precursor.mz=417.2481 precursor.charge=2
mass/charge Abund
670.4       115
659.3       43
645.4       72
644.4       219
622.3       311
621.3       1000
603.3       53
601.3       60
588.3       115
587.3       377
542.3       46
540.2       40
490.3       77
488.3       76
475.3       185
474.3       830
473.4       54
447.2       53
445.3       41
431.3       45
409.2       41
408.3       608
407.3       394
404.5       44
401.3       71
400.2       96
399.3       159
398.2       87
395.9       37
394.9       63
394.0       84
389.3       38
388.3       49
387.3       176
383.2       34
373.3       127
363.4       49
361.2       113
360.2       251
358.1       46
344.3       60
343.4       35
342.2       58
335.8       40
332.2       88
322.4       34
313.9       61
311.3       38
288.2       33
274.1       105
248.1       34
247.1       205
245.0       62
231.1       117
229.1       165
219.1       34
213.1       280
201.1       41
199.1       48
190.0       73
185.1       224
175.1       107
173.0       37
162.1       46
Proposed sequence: [Acetyl]-FGLSLVR [80%] or none of these [20%]
Identified fragments:
175.1	y1+
274.1	y2+
387.3	y3+
474.3	y4+
587.3	y5+
644.4	y6+
190.0	b1+
247.1	b2+
360.2	b3+
447.2	b4+
659.3	b6+
229.1	b2-H2O+
342.2	b3-H2O+
542.3	b5-H2O+
162.1	a1+
219.1	a2+
332.2	a3+
408.3	parent-H2O++
388.3	y3+ 13C
475.3	y4+ 13C
588.3	y5+ 13C
645.4	y6+ 13C

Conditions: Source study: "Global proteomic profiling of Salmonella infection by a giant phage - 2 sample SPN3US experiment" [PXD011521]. Digestion: trypsin. The measurements were made on LTQ Orbitrap Velos. Fragments were measured at unit resolution, so match them within 0.5 m/z.